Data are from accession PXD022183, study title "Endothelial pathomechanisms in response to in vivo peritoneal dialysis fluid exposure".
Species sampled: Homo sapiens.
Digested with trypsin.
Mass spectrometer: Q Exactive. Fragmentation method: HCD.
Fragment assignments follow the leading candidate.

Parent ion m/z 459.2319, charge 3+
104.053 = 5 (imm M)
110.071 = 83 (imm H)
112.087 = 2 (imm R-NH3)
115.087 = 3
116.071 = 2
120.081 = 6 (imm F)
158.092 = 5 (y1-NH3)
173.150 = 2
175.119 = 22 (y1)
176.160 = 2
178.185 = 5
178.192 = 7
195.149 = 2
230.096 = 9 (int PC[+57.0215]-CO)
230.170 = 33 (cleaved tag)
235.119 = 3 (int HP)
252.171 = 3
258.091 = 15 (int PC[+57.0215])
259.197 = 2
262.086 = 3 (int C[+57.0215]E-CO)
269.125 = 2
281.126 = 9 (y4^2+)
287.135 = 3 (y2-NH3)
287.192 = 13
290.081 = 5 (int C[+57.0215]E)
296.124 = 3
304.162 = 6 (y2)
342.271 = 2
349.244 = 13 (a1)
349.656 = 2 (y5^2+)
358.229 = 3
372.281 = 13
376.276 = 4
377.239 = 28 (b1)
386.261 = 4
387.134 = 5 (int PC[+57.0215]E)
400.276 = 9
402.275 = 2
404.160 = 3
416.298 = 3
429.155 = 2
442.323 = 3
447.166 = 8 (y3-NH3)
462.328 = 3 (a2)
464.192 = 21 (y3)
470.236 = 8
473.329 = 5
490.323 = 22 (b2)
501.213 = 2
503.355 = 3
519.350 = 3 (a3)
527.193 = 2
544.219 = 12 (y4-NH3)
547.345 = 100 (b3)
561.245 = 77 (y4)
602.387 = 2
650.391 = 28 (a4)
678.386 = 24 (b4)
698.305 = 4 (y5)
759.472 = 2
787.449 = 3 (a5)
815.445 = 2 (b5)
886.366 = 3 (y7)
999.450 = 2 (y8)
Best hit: [+229.1629]-FLGMHPC[+57.0215]ER 99%
Bonds covered: 8 of 8
Protein match: Coatomer subunit gamma-1 (COPG1, Q9Y678)
Residues: 807-815
Protein's organism: Homo sapiens
Residues whose order the peaks leave open: none